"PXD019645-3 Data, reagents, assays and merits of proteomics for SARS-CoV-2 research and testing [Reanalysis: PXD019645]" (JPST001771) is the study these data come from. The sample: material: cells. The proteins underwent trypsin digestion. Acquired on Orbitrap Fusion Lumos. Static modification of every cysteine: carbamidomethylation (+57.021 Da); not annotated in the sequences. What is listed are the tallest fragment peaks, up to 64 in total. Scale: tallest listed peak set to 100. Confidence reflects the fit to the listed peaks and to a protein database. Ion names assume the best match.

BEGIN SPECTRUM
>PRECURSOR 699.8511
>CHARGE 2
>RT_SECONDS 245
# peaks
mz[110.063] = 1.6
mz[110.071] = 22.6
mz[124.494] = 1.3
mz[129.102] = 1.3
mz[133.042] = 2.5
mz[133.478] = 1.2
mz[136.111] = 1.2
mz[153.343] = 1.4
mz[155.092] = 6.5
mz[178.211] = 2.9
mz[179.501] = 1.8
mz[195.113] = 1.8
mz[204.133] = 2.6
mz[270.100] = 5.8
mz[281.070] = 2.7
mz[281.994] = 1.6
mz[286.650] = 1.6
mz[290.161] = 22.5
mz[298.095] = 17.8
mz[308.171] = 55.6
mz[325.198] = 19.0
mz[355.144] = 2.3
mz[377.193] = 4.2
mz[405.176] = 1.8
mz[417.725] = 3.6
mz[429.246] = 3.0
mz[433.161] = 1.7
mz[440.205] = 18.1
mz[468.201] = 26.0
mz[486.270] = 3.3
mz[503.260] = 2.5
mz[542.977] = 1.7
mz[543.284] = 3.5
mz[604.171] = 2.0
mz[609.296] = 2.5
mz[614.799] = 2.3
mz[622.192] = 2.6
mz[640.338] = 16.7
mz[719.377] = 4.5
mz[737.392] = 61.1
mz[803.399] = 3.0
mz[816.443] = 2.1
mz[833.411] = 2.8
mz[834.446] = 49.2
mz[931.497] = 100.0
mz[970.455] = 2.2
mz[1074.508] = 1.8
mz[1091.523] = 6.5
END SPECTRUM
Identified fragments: {"y11+": 931.497, "y9+": 737.392, "b3+": 308.171, "y10+": 834.446, "b4+": 468.201, "H immonium": 110.071, "b3-H2O+": 290.161, "a4+": 440.205, "internal-HC": 298.095, "y8+": 640.338, "y12+": 1091.523, "internal-HC-CO": 270.100, "y10++": 417.725, "y7+": 543.284, "y6+": 486.270, "y5+": 429.246, "y2+": 204.133, "internal-PPPPGG": 503.260, "C(cam) immonium": 133.042, "internal-CPP": 355.144, "y13++": 614.799, "b10+": 970.455, "y12-NH3+": 1074.508, "internal-PP": 195.113, "y1-H2O+": 129.102}
Leading candidate: GLHCPPPPGGPGAGK
Match probability: 99%
PTMs: only the fixed ones | Calculated monoisotopic mass: 1397.6874 Da | Share of listed intensity explained: 86% | Cleavages seen: 10 of 14 | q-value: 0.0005 | Observed mass: 1397.688 Da